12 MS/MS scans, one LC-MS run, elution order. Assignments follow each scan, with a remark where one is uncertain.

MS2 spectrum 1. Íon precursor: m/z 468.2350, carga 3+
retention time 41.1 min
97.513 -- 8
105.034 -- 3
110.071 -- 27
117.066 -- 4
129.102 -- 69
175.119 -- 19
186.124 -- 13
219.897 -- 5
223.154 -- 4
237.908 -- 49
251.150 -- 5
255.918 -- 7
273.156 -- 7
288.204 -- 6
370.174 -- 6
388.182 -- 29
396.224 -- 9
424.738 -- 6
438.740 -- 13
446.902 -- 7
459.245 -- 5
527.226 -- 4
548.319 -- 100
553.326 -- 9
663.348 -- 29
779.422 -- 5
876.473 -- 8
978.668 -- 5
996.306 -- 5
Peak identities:
y1: 175.12
y2: 288.20
y4: 553.33
y6: 779.42
y7: 876.47
y7^2+: 438.74
b2: 251.15
b4: 527.23
a2: 223.15
precursor-CH4SO^3+: 446.90
H immonium: 110.07
What it could be: {"HLEM(+15.99)PPEHQLR": 0.99}
Precursor error: +0.6 ppm | Share of listed intensity explained: 23% | Stretches of unproven order: H1-L2, E3-M4, P6-E7, H8-Q9

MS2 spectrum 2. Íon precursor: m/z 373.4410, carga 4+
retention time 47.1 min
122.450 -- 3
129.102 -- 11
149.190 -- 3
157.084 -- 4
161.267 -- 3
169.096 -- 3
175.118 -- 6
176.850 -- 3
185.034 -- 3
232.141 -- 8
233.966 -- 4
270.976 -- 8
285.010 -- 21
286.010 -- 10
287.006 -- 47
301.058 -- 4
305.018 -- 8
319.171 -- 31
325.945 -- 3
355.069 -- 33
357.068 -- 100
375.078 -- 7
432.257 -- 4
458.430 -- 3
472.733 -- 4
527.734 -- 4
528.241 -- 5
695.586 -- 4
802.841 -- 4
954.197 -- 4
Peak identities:
y1: 175.12
y2: 232.14
y3: 319.17
y4: 432.26
b9^2+: 472.73
What it could be: {"TKKGDDVEADLSGR": 0.90}
Precursor error: -1.6 ppm | Share of listed intensity explained: 15% | Stretches of unproven order: T1-A9

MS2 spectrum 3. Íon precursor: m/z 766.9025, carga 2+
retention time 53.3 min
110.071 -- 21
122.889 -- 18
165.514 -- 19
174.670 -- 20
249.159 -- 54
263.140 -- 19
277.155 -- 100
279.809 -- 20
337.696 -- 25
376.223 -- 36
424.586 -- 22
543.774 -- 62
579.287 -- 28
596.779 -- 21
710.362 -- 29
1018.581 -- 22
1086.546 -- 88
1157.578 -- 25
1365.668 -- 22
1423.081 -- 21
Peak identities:
y11: 1086.55
y11^2+: 543.77
y12: 1157.58
y14^2+: 710.36
b2: 277.16
b3: 376.22
a2: 249.16
internal-YV: 263.14
What it could be: {"IYVAPGKEGDVGEAK": 0.90}
Precursor error: +1.5 ppm | Share of listed intensity explained: 61% | Stretches of unproven order: P5-K15

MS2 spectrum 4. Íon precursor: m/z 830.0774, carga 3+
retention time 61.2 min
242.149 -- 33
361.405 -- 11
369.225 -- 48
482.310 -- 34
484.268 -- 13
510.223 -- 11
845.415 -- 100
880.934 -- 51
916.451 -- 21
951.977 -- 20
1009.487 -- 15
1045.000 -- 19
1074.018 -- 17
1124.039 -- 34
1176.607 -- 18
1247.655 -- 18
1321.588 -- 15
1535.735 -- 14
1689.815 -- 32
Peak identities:
y3: 369.23
y4: 482.31
y11: 1176.61
y12: 1247.66
y16: 1689.82
y16^2+: 845.42
y17^2+: 880.93
y18^2+: 916.45
y19^2+: 951.98
y20^2+: 1009.49
y21^2+: 1045.00
y23^2+: 1124.04
b2: 242.15
What it could be: {"LQTGADAAAPTEDAGGAKEHDIPPR": 0.90}
Precursor error: +4.6 ppm | Share of listed intensity explained: 85% | Stretches of unproven order: L1-Q2, T3-G4, P10-D13, G15-D21, P23-R25

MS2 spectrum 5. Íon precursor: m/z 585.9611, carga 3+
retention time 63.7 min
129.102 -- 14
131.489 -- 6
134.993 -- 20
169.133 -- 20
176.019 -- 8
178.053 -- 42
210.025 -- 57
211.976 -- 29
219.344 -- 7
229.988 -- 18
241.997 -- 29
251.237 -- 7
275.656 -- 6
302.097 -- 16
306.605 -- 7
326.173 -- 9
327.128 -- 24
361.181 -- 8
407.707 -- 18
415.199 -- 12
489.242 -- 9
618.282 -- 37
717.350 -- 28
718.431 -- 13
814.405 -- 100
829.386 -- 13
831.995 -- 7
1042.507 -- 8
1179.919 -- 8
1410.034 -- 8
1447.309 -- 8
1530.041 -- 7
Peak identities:
y3: 361.18
y4: 489.24
y5: 618.28
y6: 717.35
y7: 814.41
y7^2+: 407.71
y9: 1042.51
b7: 829.39
b7^2+: 415.20
internal-DLP: 326.17
internal-PND: 327.13
What it could be: {"LKC(+57.02)TPNDLPVEQGER": 0.99}
Precursor error: -0.4 ppm | Share of listed intensity explained: 44% | Stretches of unproven order: L1-N6, G13-R15

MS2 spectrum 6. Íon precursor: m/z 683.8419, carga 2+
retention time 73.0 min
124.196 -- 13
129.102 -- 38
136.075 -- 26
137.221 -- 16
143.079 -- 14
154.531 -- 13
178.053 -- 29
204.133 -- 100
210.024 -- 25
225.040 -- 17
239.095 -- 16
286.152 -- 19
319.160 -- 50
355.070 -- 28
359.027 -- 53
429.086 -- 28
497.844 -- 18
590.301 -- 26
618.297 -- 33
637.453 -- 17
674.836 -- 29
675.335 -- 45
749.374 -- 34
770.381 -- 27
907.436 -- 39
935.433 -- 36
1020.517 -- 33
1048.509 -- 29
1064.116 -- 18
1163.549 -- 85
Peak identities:
y2: 204.13
y3: 319.16
y7: 749.37
b2: 286.15
b5: 618.30
b8: 935.43
b9: 1048.51
b10: 1163.55
y1-H2O: 129.10
a5: 590.30
a8: 907.44
a9: 1020.52
precursor-H2O^2+: 674.84
precursor-NH3^2+: 675.34
Y immonium: 136.08
What it could be: {"ERGQFPGYLDGK": 0.90}
Precursor error: +1.1 ppm | Share of listed intensity explained: 65% | Stretches of unproven order: E1-R2, G3-F5, P6-Y8, G11-K12

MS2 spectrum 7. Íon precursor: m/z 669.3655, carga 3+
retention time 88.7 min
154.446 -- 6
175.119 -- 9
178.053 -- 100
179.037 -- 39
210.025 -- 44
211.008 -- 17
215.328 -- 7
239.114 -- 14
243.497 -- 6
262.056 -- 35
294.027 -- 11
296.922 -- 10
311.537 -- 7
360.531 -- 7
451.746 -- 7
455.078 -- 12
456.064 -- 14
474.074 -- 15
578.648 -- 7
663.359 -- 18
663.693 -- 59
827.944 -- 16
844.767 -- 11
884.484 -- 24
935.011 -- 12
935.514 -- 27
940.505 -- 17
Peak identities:
y1: 175.12
y15^2+: 827.94
y16^2+: 884.48
y17^2+: 935.01
b2: 239.11
precursor-H2O^3+: 663.36
precursor-NH3^3+: 663.69
y17^2+ M+1: 935.51
What it could be: {"HTLGTSLEGHSLETVIRR": 0.60, "another sequence or form": 0.40}

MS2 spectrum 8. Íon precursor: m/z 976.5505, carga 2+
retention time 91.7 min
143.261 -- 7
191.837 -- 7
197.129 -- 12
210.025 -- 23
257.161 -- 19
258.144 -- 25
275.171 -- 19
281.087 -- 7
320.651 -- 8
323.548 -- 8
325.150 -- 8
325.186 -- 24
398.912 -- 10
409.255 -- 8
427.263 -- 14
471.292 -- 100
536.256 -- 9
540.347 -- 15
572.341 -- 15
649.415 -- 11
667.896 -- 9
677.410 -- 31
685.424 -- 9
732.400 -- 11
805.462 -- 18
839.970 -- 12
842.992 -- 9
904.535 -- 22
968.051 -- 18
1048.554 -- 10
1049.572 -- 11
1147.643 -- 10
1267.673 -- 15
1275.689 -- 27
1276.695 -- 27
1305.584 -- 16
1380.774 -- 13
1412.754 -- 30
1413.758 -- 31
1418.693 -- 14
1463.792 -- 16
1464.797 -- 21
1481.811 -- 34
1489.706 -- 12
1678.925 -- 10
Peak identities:
y2: 275.17
y4: 471.29
y5: 572.34
y6: 685.42
y9: 1048.55
y10: 1147.64
y12: 1275.69
y13: 1412.75
b4: 427.26
b5: 540.35
b6: 677.41
b8: 805.46
b9: 904.54
b12: 1267.67
b13: 1380.77
b14: 1481.81
y2-H2O: 257.16
y2-NH3: 258.14
b4-H2O: 409.26
b14-H2O: 1463.79
b14-NH3: 1464.80
b14-H2O^2+: 732.40
a6: 649.42
precursor-NH3^2+: 968.05
internal-PV: 197.13
internal-PVQ: 325.19
y12 M+1: 1276.70
y13 M+1: 1413.76
What it could be: {"ALKNLHGAVFTDLTPVQK": 0.99}
Precursor error: -1.4 ppm | Share of listed intensity explained: 77% | Stretches of unproven order: A1-N4, G7-A8, F10-D12, P15-V16, Q17-K18

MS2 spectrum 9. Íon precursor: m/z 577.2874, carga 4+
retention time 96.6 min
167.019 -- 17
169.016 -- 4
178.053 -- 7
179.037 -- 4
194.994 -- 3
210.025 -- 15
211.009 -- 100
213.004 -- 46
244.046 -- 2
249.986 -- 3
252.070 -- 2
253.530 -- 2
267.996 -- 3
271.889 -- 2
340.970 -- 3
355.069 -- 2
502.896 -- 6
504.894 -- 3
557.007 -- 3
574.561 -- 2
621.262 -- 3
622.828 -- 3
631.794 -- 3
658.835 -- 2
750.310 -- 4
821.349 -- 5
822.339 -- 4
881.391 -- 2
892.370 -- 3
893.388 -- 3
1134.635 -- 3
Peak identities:
y11^2+: 622.83
b5: 621.26
b6: 750.31
b7: 821.35
b8: 892.37
What it could be: {"RDYADEAAVASDNAVDKVQLR": 0.90}
Precursor error: -4.1 ppm | Share of listed intensity explained: 6% | Stretches of unproven order: R1-D5, V9-A10, S11-R21

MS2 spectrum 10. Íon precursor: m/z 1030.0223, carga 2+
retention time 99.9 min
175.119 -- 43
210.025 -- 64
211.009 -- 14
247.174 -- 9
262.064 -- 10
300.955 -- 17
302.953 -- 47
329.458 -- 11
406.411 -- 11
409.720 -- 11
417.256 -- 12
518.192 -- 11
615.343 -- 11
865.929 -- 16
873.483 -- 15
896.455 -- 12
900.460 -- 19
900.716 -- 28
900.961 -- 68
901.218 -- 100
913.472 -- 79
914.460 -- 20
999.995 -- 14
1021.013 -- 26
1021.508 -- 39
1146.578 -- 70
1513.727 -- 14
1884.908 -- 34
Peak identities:
y1: 175.12
y8: 913.47
y14: 1513.73
b3: 417.26
b7: 873.48
b10: 1146.58
b17: 1884.91
y8-NH3: 896.46
b16-NH3^2+: 865.93
precursor-H2O^2+: 1021.01
precursor-NH3^2+: 1021.51
What it could be: {"FLREVVETGDGGYNPLHR": 0.90}
Precursor error: +0.9 ppm | Share of listed intensity explained: 44% | Stretches of unproven order: F1-R3, V5-E7, T8-D10, G11-H17

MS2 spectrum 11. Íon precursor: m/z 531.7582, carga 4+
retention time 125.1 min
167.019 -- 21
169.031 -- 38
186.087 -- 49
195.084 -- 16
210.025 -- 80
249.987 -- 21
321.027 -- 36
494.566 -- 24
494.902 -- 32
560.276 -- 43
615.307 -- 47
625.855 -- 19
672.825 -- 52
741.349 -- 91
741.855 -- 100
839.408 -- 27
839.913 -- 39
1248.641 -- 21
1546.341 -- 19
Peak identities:
y10^2+: 615.31
y11^2+: 672.83
y12^2+: 741.35
y12^3+: 494.57
y14^2+: 839.41
b2: 186.09
y12^3+ M+1: 494.90
y12^2+ M+1: 741.86
y14^2+ M+1: 839.91
What it could be: {"GQFNPVHDFTYAMERGVR": 0.90}
Precursor error: +1.4 ppm | Share of listed intensity explained: 60% | Stretches of unproven order: G1-Q2, F3-N4, P5-V6, F9-R18

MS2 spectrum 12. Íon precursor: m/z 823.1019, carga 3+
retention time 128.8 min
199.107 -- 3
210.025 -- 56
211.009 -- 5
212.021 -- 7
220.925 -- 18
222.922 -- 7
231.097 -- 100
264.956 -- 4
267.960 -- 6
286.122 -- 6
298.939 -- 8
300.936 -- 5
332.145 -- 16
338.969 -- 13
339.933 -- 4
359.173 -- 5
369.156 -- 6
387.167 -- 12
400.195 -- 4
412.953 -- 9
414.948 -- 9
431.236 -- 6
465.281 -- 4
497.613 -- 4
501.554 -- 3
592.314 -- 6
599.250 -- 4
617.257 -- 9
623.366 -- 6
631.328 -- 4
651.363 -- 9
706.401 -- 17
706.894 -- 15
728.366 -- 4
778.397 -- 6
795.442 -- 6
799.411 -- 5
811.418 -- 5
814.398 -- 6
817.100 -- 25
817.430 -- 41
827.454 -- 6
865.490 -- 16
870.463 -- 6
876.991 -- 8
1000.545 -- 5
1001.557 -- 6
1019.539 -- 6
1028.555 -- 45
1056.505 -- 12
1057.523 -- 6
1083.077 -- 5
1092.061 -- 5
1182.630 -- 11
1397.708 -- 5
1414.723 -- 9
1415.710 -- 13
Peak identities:
y3: 431.24
y5: 631.33
y6: 728.37
y7: 799.41
y12^2+: 706.40
y14^2+: 827.45
y15^2+: 876.99
y18^2+: 1092.06
b3: 400.20
b6: 814.40
b8: 1056.51
b12^2+: 778.40
b14^2+: 870.46
b18^2+: 1083.08
precursor-H2O^3+: 817.10
precursor-NH3^3+: 817.43
What it could be: {"QRDWEVIEVPFRLAPAEQQR": 0.99}
Precursor error: +2.9 ppm | Share of listed intensity explained: 25% | Stretches of unproven order: Q1-R2, W4-E5, I7-E8, V9-R12, A16-E17, Q19-R20
Likely also present: FLGPHVTLYPGMTPD [z=2] - y2 231.10, y3 332.15, y6 617.26, b6 651.36, b8 865.49, b9 1028.56, b11 1182.63, b13 1414.72

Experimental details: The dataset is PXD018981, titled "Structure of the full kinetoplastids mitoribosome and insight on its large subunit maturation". Species in the dataset: Leishmania tarentolae and Trypanosoma cruzi cruzi. The proteins had been digested by trypsin. MS/MS acquired on Q Exactive.